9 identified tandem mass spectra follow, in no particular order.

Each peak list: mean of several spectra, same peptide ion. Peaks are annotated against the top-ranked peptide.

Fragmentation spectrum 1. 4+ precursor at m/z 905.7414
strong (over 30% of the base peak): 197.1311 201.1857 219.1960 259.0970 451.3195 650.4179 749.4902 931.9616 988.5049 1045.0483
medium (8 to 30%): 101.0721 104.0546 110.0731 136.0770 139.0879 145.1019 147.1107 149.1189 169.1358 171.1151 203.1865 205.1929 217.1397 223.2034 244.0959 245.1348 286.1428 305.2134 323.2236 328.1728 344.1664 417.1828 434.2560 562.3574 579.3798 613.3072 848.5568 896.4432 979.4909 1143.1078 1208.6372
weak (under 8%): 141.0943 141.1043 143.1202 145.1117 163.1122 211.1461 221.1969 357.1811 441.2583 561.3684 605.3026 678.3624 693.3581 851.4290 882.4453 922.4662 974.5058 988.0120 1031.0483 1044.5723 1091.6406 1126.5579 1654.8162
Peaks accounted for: 451.3195 is y1; 579.3798 is y2; 650.4179 is y3; 749.4902 is y4; 848.5568 is y5; 1091.6406 is y8; 434.2560 is b1; 693.3581 is b3; 851.4290 is b5; 922.4662 is b6; 979.4909 is b7; 1126.5579 is b8; 1654.8162 is b14; 896.4432 is b15(2+); 931.9616 is b16(2+); 988.5049 is b17(2+); 1045.0483 is b18(2+); 1143.1078 is b20(2+); 1208.6372 is b21(2+); 561.3684 is y2-H2O; 562.3574 is y2-NH3; 143.1202 is LG-CO internal; 169.1358 is PV-CO internal; 171.1151 is LG internal; 197.1311 is PV internal; 211.1461 is IP internal; 217.1397 is ML-CO internal; 244.0959 is GAD internal; 245.1348 is ML internal; 286.1428 is LGD internal; 328.1728 is PVM internal; 357.1811 is LGDA internal; 417.1828 is MLGD internal; 441.2583 is IPVM internal; 613.3072 is PVMLGD internal; 101.0721 is Q immonium; 104.0546 is M immonium; 110.0731 is H immonium; 305.2134 is cleaved tag
Possible sequences:
* [+304.2054]-EQMSAAGFTLAGADHAIIPVMLGDAVVAQK[+304.2054] | confident
Calculated mass: 3618.9363 Da
Cleavages seen: 19 of 29
Protein match: 2-amino-3-ketobutyrate coenzyme A ligase (kbl, P0AB77)
Location: 311-340

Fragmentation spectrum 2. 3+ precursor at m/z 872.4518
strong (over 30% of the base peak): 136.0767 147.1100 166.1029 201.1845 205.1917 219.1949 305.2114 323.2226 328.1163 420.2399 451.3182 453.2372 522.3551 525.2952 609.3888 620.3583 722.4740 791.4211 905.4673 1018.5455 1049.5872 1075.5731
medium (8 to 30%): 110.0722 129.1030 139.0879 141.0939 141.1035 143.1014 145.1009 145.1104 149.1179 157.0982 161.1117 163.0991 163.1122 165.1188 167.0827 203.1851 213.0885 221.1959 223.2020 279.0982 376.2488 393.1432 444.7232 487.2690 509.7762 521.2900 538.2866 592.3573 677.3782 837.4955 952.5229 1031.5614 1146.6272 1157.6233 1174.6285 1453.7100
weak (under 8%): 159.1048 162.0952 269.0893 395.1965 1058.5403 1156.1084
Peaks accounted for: 451.3182 is y1; 522.3551 is y2; 609.3888 is y3; 722.4740 is y4; 837.4955 is y5; 952.5229 is y6; 1049.5872 is y7; 525.2952 is y7(2+); 420.2399 is b1; 521.2900 is b2; 620.3583 is b3; 677.3782 is b4; 791.4211 is b5; 905.4673 is b6; 1018.5455 is b7; 1075.5731 is b8; 1174.6285 is b9; 1031.5614 is y7-H2O; 1058.5403 is b8-NH3; 1157.6233 is b9-NH3; 592.3573 is a3; 129.1030 is VG-CO internal; 157.0982 is VG internal; 213.0885 is PN[+0.9840] internal; 279.0982 is YD internal; 328.1163 is PN[+0.9840]D internal; 393.1432 is YDN internal; 136.0767 is Y immonium; 305.2114 is cleaved tag
Possible sequences:
* [+304.2054]-DTVGNNIGVYDNPN[+0.9840]DLSAK[+304.2054] | confident
Calculated mass: 2614.3336 Da
Cleavages seen: 16 of 18
Protein match: Formate dehydrogenase-O iron-sulfur subunit (fdoH, P0AAJ5)
Location: 57-75

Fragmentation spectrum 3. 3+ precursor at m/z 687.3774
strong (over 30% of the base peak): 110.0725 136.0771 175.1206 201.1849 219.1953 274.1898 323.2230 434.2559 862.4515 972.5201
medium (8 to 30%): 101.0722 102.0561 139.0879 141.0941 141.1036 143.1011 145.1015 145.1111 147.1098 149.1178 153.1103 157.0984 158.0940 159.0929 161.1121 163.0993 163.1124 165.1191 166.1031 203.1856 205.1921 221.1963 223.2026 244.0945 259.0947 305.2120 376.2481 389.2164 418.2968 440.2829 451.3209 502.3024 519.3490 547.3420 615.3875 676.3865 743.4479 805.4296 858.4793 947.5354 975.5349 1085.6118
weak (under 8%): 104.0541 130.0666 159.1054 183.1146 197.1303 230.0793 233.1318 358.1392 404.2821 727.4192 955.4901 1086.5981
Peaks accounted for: 175.1206 is y1; 274.1898 is y2; 389.2164 is y3; 502.3024 is y4; 615.3875 is y5; 743.4479 is y6; 858.4793 is y7; 972.5201 is y8; 1085.6118 is y9; 434.2559 is b1; 547.3420 is b2; 676.3865 is b3; 805.4296 is b4; 862.4515 is b5; 975.5349 is b6; 158.0940 is y1-NH3; 955.4901 is y8-NH3; 519.3490 is a2; 947.5354 is a6; 358.1392 is NN[+0.9840]Q internal; 101.0722 is Q immonium; 102.0561 is E immonium; 305.2120 is cleaved tag; 1086.5981 is y9 iso1
Possible sequences:
* [+304.2054]-EIEEGLINN[+0.9840]QILDVR | fairly confident
Calculated mass: 2059.1104 Da
Cleavages seen: 14 of 14
Protein match: DNA-directed RNA polymerase subunit omega (rpoZ, P0A800)
Location: 53-67

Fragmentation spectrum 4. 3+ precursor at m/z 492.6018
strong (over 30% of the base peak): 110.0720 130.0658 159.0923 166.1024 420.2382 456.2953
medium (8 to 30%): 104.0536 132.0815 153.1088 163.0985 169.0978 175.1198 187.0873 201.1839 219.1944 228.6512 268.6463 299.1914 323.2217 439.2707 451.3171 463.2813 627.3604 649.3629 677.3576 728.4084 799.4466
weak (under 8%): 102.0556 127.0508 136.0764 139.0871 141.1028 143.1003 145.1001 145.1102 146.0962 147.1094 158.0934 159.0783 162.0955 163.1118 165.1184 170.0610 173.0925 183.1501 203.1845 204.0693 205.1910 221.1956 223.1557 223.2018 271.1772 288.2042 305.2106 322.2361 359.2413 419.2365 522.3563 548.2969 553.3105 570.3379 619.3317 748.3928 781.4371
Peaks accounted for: 175.1198 is y1; 288.2042 is y2; 359.2413 is y3; 456.2953 is y4; 228.6512 is y4(2+); 570.3379 is y5; 627.3604 is y6; 728.4084 is y7; 799.4466 is y8; 420.2382 is b1; 677.3576 is b3; 748.3928 is b4; 158.0934 is y1-NH3; 271.1772 is y2-NH3; 439.2707 is y4-NH3; 553.3105 is y5-NH3; 781.4371 is y8-H2O; 463.2813 is a2; 649.3629 is a3; 141.1028 is PA-CO internal; 145.1001 is AT-CO internal; 159.0783 is TG internal; 169.0978 is PA internal; 173.0925 is AT internal; 159.0923 is W immonium; 305.2106 is cleaved tag
Possible sequences:
* [+304.2054]-DAWATGNPALR | confident
Calculated mass: 1474.7835 Da
Cleavages seen: 9 of 10
Protein match: D-alanyl-D-alanine carboxypeptidase DacC (dacC, P08506)
Location: 96-106

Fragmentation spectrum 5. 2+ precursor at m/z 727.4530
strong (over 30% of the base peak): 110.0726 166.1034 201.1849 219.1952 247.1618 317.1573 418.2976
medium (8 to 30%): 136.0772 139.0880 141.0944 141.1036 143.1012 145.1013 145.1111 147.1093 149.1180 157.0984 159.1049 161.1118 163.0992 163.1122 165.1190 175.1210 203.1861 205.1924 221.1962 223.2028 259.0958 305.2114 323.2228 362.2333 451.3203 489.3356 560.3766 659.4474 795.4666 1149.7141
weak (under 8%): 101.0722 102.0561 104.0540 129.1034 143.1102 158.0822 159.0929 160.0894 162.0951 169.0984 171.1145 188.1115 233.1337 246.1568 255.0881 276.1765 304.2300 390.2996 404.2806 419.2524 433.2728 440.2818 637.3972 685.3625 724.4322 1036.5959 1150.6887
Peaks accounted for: 451.3203 is y1; 637.3972 is y2; 724.4322 is y3; 795.4666 is y4; 1036.5959 is y7; 418.2976 is b1; 489.3356 is b2; 560.3766 is b3; 659.4474 is b4; 390.2996 is a1; 159.0929 is W immonium; 305.2114 is cleaved tag
Possible sequences:
* [+304.2054]-IAAVASWK[+304.2054] | fairly confident
Calculated mass: 1452.8914 Da
Cleavages seen: 7 of 7
Protein match: Multifunctional CCA protein (cca, P06961)
Location: 397-404

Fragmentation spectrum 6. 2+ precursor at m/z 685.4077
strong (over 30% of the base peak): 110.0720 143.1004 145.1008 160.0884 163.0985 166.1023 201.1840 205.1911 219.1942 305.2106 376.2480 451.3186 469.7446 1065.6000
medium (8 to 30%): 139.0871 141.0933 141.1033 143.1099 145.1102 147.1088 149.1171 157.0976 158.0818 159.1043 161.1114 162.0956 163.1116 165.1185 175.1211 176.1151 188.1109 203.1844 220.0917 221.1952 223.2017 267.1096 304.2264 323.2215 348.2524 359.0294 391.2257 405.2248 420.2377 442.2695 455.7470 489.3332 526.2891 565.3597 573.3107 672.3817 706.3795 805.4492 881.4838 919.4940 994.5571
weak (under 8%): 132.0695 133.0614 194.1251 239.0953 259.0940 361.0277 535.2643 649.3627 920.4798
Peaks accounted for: 451.3186 is y1; 565.3597 is y2; 881.4838 is y5; 994.5571 is y6; 376.2480 is b1; 489.3332 is b2; 649.3627 is b3; 706.3795 is b4; 805.4492 is b5; 919.4940 is b6; 348.2524 is a1; 305.2106 is cleaved tag
Possible sequences:
* [+304.2054]-AIC[+57.0215]GVNK[+304.2054] | fairly confident
Calculated mass: 1368.8009 Da
Cleavages seen: 6 of 6
Protein match: Putrescine export system ATP-binding protein SapD (sapD, P0AAH4)
Location: 52-58

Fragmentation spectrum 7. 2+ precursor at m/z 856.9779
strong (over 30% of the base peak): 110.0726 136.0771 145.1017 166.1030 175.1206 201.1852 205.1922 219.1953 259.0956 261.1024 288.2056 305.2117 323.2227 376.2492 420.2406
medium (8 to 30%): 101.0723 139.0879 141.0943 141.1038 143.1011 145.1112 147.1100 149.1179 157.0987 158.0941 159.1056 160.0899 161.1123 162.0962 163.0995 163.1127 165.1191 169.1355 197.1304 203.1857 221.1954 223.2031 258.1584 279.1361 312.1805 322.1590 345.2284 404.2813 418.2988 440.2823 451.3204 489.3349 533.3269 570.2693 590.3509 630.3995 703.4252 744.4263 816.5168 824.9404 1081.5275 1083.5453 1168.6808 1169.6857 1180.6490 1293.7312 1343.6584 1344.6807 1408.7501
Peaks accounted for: 175.1206 is y1; 312.1805 is y2; 570.2693 is y4; 1180.6490 is y10; 1293.7312 is y11; 420.2406 is b1; 533.3269 is b2; 590.3509 is b3; 703.4252 is b4; 816.5168 is b5; 158.0941 is y1-NH3; 110.0726 is H immonium; 305.2117 is cleaved tag
Possible sequences:
* [+304.2054]-DLGLLIVDEEHR | confident
Calculated mass: 1711.9412 Da
Cleavages seen: 8 of 11
Protein match: Transcription-repair-coupling factor (mfd, P30958)
Location: 722-733

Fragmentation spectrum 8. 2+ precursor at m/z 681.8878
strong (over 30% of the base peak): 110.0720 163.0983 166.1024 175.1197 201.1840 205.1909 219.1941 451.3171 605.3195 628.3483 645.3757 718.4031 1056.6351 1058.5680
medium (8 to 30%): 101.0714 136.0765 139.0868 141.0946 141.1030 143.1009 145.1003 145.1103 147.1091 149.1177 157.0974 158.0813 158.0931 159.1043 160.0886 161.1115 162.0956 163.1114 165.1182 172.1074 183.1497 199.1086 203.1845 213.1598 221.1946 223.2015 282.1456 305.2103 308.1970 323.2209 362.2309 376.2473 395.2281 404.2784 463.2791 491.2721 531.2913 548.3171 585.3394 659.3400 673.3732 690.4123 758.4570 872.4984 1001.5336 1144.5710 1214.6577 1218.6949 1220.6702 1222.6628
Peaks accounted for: 175.1197 is y1; 548.3171 is y4; 645.3757 is y5; 758.4570 is y6; 872.4984 is y7; 1001.5336 is y8; 362.2309 is b1; 491.2721 is b2; 605.3195 is b3; 718.4031 is b4; 158.0931 is y1-NH3; 531.2913 is y4-NH3; 628.3483 is y5-NH3; 463.2791 is a2; 690.4123 is a4; 673.3732 is parent-NH3(2+); 308.1970 is LPP internal; 136.0765 is Y immonium; 305.2103 is cleaved tag
Possible sequences:
* [+304.2054]-GENLPPLYR | confident
Calculated mass: 1361.7610 Da
Cleavages seen: 6 of 8
Protein match: Ribosomal RNA large subunit methyltransferase F (rlmF, P75782)
Location: 257-265

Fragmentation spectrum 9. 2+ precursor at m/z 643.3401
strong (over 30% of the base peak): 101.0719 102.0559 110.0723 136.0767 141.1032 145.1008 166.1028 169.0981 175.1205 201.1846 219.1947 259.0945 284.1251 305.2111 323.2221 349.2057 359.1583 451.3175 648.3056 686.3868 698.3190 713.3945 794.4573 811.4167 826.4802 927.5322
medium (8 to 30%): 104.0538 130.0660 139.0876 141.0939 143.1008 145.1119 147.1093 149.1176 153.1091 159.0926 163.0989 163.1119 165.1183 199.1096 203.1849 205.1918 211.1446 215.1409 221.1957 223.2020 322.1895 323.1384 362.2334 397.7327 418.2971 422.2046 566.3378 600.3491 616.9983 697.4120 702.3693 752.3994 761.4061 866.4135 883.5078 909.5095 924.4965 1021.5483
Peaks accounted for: 359.1583 is y4; 362.2334 is b1; 566.3378 is b3; 713.3945 is b4; 826.4802 is b5; 927.5322 is b6; 909.5095 is b6-H2O; 305.2111 is cleaved tag
Possible sequences:
* [+304.2054]-GFGFITPADG | fairly confident
Calculated mass: 1284.6657 Da
Cleavages seen: 5 of 9
Protein match: Cold shock-like protein CspC (cspC, P0A9Y6)
Location: 16-25

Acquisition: The biological material was derived from Escherichia coli. Fragmentation was carried out by HCD.